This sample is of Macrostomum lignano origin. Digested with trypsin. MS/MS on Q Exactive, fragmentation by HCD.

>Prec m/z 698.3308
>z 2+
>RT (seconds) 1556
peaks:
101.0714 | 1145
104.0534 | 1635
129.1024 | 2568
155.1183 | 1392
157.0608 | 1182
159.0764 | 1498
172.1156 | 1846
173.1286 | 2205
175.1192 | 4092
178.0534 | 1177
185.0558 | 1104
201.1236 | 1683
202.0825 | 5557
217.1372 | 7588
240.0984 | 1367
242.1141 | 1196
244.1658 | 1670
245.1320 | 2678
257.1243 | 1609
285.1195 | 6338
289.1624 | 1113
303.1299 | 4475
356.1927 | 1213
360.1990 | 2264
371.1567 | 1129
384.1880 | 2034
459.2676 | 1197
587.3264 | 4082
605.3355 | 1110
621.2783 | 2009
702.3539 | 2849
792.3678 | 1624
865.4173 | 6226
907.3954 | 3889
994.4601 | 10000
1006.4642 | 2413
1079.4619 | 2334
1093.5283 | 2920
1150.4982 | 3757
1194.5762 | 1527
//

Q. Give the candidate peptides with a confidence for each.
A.
- SNTVEYDQVANR (high)

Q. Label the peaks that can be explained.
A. y8 (994.46); b3-18 (285.12); y7 (865.42); b2 (202.08); b3 (303.13); y1 (175.12); y5 (587.33); y9 (1093.53); y6 (702.35); y3 (360.20); internal TV-28 (173.13); b4-18 (384.19); internal TV (201.12); y10 (1194.58); y4 (459.27); Q immonium (101.07); y2 (289.16); b2-17 (185.06)

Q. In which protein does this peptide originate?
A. protein-glutamine gamma-glutamyltransferase (A0A1I8IV24), residues 405 to 416; number of other genes with the same peptide: 5.